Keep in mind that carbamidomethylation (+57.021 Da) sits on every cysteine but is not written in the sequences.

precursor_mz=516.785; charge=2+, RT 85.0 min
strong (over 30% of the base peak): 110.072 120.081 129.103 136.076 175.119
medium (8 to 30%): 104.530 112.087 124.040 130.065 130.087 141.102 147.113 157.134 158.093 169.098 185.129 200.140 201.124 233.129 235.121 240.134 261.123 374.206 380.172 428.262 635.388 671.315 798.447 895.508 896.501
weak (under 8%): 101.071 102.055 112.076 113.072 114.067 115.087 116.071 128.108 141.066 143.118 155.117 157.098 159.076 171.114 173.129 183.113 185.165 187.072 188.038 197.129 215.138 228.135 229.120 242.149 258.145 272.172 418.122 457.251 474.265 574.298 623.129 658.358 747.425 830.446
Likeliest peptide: HPYLLYAR
Match confidence: 95%
Close rivals: -
Chemical formula: C50H73N13O11
Theoretical neutral mass: 1031.5553 Da
Bond coverage: 4 of 7
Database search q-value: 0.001
Protein: UDP-3-O-acylglucosamine N-acyltransferase (lpxD, Q7WJ84)
Residues: 99-106
Observed mass: 1031.555 Da
Assignments:
110.072 → immonium H
112.087 → immonium R-NH3
136.076 → immonium Y
158.093 → y1-NH3
175.119 → y1
235.121 → b2
374.206 → internal-PYL
380.172 → b3-H2O
635.388 → y5
798.447 → y6
895.508 → y7

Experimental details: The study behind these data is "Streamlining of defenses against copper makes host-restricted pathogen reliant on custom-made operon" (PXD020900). Sample: Bordetella bronchiseptica. Sample details: material: cells; medium: Stainer-Scholte medium. Protease for the digest: trypsin. Analysis was carried out on Q Exactive.